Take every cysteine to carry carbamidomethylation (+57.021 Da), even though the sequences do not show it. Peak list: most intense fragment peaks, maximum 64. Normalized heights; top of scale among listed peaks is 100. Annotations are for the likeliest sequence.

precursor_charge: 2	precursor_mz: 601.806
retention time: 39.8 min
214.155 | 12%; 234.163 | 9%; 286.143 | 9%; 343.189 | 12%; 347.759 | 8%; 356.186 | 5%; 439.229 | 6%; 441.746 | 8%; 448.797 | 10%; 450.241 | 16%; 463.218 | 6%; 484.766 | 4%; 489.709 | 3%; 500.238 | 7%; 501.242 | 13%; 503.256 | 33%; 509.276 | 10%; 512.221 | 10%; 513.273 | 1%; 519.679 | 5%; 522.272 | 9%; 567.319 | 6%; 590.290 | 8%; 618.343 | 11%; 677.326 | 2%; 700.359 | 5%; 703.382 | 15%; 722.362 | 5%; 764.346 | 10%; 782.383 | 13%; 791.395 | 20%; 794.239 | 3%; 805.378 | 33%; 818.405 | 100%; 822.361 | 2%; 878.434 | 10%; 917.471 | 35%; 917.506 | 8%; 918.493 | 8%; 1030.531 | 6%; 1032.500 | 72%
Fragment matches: b3 at 286.14; y6-H2O 2+ at 343.19; y3 at 356.19; y8-H2O 2+ at 450.24; DSLF internal at 463.22; b5 at 500.24; y4 at 503.26; b7 at 700.36; y6 at 703.38; y7 at 818.41; y8 at 917.47; y9 at 1032.50
ID: GLDVDSLFISH - 99%
Formula: C54H83N13O18
Cleavages seen: 6 of 10
Cleavage: one end was not made by the enzyme
Residues the ladder does not order: G1-L2, S6-L7, I9-H11

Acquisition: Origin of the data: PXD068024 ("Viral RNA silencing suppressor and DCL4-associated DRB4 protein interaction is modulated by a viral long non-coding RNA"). The sample was obtained from Nicotiana benthamiana. Conditions of this sample: material: leaf; treatment: TurboID-EYFP-p14 (bait); extract: streptavidin enrichment of biotinylated proteins; dose: 200 µM biotin; time: 40 h post-infiltration plus 6 h biotin; method: timsTOF Pro 2, DDA. Digestion: trypsin.